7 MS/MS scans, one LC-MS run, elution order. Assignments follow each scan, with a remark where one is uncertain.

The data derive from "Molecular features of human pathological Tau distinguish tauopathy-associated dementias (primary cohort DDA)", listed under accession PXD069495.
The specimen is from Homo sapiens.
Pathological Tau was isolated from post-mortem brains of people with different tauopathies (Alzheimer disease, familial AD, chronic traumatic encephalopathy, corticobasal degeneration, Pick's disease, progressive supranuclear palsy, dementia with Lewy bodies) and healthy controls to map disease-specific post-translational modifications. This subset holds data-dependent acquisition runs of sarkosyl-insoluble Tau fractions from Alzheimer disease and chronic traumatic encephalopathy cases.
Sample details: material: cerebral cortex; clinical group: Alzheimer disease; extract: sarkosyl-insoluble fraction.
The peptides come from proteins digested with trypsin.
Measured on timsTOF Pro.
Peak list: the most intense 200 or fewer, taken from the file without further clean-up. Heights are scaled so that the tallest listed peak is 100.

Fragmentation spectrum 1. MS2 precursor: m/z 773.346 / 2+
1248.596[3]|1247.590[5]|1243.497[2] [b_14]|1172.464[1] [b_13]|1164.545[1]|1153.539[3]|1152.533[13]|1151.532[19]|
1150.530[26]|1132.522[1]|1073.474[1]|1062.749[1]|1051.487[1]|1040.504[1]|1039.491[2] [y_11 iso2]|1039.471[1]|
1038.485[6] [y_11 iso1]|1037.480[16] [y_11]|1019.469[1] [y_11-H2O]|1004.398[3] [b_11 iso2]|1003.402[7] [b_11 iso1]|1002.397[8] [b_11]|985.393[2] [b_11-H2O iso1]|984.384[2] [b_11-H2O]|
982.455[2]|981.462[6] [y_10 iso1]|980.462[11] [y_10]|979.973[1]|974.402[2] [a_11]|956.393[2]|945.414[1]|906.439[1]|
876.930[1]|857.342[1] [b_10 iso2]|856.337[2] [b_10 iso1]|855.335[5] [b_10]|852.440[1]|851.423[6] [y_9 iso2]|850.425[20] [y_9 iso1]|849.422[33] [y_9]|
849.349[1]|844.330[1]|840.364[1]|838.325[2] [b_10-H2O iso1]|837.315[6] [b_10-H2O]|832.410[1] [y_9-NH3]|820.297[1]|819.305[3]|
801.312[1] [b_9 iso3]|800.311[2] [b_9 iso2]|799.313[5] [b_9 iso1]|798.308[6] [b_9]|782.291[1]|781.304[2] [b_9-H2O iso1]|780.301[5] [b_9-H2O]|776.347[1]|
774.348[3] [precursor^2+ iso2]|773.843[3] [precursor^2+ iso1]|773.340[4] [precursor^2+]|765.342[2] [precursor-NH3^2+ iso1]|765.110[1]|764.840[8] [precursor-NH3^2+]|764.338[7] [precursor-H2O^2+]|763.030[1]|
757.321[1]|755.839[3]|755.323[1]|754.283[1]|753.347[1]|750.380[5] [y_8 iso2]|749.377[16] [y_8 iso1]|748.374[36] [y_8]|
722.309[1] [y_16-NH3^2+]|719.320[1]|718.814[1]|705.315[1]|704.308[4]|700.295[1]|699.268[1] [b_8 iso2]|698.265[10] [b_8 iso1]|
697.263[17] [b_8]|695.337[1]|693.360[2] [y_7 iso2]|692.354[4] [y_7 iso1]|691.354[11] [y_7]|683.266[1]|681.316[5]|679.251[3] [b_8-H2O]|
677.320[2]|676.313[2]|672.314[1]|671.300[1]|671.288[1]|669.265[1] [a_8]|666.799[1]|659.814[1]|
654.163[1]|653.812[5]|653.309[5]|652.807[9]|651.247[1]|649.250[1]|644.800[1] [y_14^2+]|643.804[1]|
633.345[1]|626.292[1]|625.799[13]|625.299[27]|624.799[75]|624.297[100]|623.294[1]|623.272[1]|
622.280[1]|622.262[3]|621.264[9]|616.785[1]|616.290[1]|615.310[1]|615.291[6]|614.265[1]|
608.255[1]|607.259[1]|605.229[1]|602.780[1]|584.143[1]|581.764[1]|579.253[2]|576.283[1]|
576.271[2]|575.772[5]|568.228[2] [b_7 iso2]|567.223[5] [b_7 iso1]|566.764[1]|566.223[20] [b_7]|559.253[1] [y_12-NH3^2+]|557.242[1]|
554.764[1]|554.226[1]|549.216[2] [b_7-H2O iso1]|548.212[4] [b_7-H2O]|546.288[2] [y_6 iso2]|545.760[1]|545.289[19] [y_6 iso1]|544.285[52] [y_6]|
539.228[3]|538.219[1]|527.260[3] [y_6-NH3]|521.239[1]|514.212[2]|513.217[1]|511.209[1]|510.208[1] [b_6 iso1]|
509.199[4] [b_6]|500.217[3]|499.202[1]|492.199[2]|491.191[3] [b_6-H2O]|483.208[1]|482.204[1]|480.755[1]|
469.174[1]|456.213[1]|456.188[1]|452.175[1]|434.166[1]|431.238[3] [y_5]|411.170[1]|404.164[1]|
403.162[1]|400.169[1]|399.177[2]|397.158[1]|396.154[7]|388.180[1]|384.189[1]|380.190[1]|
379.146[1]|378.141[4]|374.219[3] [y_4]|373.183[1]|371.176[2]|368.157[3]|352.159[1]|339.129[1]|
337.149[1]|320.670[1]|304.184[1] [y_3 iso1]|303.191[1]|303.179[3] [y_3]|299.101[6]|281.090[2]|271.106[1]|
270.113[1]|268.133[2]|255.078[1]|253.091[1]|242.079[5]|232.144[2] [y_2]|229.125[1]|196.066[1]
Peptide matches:
1. [Formyl]-GDGGPPGMTGFP[Oxidation]GAAGR (40%)

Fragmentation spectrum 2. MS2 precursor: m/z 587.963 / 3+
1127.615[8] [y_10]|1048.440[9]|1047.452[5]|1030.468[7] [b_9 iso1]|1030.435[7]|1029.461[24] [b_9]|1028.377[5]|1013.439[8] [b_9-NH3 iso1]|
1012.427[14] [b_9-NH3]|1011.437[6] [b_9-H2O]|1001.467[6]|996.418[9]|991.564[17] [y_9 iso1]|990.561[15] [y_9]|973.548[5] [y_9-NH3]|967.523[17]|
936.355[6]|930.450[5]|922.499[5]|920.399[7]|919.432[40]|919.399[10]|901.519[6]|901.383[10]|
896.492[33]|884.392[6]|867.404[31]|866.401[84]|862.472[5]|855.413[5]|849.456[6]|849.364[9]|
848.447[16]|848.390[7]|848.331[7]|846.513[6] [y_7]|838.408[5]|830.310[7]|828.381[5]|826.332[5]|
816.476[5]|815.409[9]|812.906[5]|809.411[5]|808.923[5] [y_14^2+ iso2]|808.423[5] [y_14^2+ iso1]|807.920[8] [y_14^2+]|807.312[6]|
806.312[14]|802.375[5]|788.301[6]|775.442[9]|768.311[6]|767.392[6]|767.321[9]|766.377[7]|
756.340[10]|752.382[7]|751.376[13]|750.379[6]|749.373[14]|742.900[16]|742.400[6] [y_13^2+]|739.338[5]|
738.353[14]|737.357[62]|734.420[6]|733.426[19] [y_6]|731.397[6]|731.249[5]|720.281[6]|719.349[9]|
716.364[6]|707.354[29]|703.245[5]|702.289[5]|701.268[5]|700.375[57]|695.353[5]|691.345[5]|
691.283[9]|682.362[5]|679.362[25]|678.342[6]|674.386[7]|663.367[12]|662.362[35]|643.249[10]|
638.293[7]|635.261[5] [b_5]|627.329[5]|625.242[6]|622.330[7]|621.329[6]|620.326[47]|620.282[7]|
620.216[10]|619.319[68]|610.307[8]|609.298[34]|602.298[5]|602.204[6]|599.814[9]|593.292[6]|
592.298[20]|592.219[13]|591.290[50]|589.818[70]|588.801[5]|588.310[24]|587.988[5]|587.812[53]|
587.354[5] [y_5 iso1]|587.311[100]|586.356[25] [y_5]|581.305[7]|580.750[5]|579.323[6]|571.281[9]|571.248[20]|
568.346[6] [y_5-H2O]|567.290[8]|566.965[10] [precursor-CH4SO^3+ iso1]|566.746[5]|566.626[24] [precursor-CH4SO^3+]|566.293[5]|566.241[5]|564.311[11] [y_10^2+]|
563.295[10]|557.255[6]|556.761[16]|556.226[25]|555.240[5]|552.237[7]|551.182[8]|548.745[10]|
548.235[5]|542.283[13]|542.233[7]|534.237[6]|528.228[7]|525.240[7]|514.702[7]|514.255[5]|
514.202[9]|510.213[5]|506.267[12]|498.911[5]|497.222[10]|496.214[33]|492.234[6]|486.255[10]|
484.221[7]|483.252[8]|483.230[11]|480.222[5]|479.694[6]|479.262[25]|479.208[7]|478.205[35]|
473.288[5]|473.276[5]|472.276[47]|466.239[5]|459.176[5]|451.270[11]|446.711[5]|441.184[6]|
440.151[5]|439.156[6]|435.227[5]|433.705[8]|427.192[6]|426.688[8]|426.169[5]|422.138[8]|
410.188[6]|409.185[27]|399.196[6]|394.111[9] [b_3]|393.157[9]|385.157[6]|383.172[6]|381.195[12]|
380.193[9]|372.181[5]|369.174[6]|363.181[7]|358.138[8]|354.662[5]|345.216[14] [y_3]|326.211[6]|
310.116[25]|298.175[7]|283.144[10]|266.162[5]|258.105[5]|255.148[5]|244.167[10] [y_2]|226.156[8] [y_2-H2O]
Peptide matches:
1. M[Oxidation]MDLQHGSLFLQTPK (70%)
2. MM[Oxidation]DLQHGSLFLQTPK (20%)
The peaks do not settle the modification site.
Source protein: L-lactate dehydrogenase B chain (LDHB, P07195)

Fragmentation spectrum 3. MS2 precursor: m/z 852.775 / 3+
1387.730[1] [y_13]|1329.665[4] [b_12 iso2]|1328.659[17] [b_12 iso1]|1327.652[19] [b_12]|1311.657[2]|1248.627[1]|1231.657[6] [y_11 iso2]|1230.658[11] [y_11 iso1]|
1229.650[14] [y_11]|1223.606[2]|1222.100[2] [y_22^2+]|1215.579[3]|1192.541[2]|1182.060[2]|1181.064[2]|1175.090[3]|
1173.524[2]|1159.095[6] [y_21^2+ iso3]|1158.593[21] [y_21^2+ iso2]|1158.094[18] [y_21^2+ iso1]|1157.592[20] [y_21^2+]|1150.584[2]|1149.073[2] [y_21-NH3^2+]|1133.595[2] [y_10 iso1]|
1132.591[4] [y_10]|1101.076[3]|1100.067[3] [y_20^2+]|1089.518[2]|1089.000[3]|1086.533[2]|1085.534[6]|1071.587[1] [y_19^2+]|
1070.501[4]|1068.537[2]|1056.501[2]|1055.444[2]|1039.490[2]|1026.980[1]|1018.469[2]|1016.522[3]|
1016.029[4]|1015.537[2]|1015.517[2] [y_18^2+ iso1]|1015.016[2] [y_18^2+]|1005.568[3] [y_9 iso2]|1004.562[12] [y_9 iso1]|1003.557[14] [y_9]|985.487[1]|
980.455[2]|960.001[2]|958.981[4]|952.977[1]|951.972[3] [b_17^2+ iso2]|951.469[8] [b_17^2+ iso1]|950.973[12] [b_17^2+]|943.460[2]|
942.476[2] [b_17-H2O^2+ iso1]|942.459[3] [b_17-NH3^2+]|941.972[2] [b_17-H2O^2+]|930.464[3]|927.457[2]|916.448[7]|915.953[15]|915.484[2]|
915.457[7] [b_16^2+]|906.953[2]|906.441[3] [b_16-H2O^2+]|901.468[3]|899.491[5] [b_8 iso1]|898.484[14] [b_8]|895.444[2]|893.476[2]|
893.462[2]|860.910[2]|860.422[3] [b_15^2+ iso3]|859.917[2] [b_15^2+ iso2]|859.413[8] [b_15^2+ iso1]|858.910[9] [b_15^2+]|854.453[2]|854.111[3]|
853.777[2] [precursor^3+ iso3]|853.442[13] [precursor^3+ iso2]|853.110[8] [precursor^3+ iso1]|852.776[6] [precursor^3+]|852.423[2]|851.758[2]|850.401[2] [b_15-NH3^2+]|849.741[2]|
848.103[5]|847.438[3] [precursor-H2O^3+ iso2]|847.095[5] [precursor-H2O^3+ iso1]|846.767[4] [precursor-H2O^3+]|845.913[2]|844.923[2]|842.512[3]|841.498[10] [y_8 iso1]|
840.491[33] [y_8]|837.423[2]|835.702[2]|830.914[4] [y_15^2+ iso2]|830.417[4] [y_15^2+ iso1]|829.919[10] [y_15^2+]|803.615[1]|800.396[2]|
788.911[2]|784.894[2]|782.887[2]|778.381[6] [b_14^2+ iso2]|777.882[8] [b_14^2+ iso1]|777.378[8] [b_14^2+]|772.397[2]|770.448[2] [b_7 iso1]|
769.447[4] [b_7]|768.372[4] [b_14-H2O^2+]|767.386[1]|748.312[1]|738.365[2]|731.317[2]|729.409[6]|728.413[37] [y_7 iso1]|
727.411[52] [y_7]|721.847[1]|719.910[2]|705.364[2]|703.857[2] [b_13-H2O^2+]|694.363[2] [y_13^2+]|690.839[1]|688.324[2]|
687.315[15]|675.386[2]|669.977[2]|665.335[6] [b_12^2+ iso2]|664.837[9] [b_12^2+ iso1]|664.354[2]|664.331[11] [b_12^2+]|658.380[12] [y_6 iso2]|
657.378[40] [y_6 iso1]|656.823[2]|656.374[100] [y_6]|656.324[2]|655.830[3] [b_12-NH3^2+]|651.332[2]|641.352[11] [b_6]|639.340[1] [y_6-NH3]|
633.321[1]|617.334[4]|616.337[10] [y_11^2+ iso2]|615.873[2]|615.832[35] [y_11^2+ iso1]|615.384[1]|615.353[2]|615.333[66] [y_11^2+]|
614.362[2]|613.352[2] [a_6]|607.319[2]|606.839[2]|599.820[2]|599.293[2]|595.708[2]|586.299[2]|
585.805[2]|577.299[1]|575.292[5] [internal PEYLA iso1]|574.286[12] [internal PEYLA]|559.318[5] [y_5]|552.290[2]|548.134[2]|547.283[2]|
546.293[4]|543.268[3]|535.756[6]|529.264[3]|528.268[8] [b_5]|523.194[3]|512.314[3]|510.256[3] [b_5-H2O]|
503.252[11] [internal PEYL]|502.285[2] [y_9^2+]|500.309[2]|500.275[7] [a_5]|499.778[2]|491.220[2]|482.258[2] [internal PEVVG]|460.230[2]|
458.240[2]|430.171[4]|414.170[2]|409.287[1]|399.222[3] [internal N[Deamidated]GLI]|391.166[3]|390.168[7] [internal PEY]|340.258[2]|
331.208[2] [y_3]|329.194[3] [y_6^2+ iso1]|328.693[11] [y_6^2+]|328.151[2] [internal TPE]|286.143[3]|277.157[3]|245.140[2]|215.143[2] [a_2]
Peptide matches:
1. LEN[Deamidated]GLIKEPC[Propionamide]GTPEYLAPEVVGR (98%)
Modifications: deamidation on N3 and propionamide on C10
Bonds covered: 17 of 22
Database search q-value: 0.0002
Source protein: CaM kinase-like vesicle-associated protein (CAMKV, Q8NCB2)

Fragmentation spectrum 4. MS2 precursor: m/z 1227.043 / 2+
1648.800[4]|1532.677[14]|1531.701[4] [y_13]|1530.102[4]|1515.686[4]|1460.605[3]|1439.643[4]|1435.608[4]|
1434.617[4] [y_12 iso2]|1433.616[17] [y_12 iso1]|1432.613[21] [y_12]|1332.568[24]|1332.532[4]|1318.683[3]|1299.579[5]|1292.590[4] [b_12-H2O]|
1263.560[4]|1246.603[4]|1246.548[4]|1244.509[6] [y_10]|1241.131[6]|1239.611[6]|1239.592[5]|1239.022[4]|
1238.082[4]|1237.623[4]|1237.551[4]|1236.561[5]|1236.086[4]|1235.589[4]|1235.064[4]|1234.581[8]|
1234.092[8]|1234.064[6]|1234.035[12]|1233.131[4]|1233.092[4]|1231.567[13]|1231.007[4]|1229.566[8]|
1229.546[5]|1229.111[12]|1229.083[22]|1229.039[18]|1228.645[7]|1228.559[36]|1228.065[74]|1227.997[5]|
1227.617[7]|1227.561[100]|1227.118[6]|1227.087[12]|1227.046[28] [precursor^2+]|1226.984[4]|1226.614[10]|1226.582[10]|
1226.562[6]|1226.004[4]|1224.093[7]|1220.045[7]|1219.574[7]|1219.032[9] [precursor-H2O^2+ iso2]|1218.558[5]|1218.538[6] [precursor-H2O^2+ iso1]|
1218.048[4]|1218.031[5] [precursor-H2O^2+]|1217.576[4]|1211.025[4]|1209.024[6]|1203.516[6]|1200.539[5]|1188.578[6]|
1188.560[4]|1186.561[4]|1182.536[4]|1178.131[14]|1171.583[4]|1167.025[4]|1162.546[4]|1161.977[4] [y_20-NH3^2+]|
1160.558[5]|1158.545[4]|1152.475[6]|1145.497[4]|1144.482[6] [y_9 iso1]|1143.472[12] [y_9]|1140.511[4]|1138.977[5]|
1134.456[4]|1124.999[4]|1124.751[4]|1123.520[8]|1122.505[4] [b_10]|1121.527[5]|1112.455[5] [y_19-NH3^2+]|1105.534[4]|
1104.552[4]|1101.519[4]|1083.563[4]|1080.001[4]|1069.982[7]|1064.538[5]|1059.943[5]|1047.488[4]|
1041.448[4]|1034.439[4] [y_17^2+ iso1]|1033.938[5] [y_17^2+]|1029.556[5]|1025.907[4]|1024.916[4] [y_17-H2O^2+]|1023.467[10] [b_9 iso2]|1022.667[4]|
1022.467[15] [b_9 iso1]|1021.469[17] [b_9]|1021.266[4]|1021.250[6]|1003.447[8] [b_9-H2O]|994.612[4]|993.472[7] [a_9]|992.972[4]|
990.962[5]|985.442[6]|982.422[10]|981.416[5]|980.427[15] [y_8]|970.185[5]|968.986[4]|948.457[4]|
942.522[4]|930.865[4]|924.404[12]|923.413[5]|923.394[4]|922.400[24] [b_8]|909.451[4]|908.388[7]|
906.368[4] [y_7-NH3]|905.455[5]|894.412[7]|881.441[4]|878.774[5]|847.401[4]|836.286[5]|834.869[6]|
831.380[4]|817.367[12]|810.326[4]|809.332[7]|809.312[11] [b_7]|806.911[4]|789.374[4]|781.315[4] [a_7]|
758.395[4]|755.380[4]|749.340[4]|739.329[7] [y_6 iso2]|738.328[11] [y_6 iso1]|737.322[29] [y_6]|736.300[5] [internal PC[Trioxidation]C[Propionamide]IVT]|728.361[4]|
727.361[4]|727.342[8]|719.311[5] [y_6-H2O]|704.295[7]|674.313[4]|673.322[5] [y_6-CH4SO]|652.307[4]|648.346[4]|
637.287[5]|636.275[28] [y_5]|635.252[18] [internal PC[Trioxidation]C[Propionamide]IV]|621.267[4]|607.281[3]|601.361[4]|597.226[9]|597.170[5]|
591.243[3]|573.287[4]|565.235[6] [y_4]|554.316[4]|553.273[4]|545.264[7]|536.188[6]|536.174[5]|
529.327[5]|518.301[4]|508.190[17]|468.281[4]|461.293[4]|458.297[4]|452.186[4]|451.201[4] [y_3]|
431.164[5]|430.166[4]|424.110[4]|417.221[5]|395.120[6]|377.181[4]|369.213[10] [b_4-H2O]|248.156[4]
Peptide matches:
1. LVSSPC[Trioxidation]C[Propionamide]IVTSTYGWTANM[Oxidation]ER (85%)
Modifications: trioxidation on C6, propionamide on C7 and oxidation on M19
Bonds covered: 12 of 20
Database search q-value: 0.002
Source protein: Heat shock protein HSP 90-beta (HSP90AB1, P08238)

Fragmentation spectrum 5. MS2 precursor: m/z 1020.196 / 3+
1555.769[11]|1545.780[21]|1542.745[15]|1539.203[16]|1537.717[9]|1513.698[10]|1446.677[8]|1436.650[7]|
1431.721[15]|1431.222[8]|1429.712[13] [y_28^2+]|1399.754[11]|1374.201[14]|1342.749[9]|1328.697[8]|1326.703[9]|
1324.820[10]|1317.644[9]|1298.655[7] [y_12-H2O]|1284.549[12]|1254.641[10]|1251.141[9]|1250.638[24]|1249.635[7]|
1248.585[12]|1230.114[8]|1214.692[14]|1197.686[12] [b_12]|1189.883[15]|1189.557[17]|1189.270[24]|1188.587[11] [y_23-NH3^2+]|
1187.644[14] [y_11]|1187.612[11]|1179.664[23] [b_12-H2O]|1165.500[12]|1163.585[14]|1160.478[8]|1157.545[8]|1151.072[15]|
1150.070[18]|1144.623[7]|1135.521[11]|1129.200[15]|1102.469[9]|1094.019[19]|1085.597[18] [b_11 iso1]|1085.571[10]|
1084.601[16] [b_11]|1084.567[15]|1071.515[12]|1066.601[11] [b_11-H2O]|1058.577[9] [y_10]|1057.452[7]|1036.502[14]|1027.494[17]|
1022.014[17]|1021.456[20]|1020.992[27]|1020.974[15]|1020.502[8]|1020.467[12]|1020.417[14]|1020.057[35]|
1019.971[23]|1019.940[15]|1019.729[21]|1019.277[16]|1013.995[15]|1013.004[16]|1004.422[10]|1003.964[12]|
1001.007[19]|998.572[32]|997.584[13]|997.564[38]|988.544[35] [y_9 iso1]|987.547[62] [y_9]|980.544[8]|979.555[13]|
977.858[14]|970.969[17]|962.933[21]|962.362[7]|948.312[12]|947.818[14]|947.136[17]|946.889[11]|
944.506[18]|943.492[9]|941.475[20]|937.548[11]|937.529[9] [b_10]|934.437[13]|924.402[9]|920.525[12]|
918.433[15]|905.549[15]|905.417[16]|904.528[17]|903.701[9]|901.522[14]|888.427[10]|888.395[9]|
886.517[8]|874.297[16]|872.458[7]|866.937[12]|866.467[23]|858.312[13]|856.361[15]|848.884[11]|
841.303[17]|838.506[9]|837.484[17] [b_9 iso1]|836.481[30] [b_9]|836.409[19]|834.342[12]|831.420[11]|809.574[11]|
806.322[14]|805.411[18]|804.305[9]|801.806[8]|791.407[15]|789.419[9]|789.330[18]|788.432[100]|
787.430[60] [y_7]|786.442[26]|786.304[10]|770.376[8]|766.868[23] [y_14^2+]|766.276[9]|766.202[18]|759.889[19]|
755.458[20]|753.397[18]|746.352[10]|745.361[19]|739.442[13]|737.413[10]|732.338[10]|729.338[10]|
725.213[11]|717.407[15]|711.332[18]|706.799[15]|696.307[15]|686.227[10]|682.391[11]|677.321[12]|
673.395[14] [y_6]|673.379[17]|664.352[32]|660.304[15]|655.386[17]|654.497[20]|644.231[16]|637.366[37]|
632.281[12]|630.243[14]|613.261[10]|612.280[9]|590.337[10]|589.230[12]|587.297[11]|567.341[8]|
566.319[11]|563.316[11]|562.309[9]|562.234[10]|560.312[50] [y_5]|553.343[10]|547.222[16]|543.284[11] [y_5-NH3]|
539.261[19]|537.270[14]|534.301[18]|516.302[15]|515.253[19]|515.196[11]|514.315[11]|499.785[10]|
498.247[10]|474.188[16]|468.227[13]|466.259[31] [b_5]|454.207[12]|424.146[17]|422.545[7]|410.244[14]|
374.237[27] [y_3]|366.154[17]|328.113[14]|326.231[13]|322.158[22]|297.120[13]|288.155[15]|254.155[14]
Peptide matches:
1. TVPPAVTGITFLSGGQSEEEASINLN[Deamidated]AINK (40%)
2. TVPPAVTGITFLSGGQSEEEASINLNAIN[Deamidated]K (10%)
The peaks do not settle the modification site.

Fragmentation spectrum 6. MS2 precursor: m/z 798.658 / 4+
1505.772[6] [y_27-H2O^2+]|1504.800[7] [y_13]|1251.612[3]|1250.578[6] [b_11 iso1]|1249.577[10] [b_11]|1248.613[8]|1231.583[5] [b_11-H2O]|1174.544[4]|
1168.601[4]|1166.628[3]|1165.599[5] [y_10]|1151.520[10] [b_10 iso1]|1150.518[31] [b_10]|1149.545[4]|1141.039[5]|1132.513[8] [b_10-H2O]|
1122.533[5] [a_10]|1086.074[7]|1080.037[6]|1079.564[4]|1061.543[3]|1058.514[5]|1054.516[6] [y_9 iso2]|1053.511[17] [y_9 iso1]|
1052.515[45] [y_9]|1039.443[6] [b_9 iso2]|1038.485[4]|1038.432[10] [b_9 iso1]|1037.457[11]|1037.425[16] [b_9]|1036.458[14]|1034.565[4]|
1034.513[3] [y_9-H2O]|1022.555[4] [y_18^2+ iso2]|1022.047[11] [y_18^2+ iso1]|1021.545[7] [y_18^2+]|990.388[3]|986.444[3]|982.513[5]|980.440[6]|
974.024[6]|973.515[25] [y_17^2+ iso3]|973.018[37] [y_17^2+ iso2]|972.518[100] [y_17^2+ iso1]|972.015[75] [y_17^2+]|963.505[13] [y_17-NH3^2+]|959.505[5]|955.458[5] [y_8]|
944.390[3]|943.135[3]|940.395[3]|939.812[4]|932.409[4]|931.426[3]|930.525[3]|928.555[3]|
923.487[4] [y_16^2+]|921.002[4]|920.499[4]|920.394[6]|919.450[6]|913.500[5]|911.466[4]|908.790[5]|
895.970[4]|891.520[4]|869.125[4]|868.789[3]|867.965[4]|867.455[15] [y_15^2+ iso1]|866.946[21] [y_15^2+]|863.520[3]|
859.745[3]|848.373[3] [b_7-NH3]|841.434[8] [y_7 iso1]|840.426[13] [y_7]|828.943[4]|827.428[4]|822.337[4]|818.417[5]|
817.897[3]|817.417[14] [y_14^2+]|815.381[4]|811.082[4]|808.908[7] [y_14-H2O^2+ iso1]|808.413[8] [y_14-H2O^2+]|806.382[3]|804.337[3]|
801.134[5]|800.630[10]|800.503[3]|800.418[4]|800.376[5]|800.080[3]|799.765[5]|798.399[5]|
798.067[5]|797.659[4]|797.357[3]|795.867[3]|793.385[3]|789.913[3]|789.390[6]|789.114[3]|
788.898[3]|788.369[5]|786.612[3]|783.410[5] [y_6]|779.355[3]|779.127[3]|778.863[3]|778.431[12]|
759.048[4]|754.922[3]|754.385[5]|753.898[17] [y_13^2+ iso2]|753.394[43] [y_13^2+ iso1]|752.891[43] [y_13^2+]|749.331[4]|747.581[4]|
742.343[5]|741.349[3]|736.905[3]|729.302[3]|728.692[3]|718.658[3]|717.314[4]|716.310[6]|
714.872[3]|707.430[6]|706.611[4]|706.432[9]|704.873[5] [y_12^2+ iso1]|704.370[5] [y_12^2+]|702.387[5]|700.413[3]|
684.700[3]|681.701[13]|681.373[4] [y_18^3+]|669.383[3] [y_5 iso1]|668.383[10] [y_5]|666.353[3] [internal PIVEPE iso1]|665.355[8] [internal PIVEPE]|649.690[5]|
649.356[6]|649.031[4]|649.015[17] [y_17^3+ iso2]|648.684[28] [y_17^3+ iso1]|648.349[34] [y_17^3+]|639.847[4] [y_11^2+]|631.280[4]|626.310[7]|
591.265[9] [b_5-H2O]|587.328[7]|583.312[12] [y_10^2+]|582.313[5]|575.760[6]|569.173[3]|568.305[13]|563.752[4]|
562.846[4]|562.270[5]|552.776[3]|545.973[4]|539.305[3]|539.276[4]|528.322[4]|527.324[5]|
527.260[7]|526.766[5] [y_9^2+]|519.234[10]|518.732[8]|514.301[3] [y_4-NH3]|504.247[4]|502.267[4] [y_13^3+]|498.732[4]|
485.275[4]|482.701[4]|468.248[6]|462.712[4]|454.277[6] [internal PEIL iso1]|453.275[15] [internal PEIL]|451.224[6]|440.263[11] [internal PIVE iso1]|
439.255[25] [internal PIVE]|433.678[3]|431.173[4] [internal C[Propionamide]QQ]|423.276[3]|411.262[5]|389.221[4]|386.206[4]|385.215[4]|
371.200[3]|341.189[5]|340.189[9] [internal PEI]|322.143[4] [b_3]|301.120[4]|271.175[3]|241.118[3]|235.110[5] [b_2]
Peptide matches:
1. YASIC[Propionamide]QQN[Deamidated]GIVPIVEPEILPDGDHDLKR (65%)
2. YASIC[Propionamide]QQNGIVPIVEPEILPDGDHDLKR via the M+1 peak (25%)

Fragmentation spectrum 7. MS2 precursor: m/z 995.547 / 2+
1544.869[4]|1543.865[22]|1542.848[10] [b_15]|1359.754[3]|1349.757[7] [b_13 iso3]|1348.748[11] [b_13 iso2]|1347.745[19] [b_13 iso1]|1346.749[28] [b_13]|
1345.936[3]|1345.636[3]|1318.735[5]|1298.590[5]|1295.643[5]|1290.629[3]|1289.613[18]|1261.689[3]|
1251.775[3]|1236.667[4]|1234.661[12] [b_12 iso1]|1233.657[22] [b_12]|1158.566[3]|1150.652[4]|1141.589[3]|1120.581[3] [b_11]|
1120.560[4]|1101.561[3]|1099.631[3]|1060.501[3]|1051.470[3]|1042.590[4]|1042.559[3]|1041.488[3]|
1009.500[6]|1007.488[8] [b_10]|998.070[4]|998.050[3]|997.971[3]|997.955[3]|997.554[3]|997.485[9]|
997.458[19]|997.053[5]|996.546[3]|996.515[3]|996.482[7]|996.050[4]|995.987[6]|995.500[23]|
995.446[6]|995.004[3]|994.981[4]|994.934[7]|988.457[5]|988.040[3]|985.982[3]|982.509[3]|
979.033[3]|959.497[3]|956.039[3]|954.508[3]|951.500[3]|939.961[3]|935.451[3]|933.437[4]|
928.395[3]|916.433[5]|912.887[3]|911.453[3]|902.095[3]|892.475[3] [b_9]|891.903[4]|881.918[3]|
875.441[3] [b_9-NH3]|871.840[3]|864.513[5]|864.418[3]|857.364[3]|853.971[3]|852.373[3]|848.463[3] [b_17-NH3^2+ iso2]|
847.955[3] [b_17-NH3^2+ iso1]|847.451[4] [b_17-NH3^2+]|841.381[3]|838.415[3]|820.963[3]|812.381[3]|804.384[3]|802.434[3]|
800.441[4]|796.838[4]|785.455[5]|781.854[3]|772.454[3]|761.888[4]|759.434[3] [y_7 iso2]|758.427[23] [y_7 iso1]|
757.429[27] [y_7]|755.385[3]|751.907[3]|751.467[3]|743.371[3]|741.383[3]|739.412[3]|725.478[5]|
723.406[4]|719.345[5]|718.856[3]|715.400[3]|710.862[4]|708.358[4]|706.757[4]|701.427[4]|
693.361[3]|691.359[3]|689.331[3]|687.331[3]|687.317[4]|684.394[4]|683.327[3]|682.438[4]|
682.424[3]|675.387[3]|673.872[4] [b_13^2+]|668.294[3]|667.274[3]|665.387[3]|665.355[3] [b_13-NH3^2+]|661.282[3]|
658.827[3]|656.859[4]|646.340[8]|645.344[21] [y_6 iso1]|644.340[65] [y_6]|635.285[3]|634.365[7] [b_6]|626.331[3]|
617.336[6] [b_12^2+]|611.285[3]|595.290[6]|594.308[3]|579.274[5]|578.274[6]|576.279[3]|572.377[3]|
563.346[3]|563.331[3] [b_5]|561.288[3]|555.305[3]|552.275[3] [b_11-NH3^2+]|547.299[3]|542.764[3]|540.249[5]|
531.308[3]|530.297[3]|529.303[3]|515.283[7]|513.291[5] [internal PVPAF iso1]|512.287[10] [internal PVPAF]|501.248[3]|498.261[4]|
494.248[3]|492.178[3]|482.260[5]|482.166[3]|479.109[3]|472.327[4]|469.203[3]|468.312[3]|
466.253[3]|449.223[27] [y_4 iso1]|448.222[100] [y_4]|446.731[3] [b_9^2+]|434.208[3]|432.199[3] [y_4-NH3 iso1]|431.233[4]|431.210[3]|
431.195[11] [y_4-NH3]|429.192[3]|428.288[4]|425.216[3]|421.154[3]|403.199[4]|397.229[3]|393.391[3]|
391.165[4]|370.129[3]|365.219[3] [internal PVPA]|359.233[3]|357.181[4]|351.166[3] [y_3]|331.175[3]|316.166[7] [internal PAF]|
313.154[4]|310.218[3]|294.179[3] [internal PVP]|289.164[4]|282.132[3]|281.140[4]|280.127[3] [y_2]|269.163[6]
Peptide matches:
1. HIAQLAGNSDLILPVPAFN (90%)
Modifications: none
Bonds covered: 10 of 18
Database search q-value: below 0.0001
Source protein: Gamma-enolase (ENO2, P09104)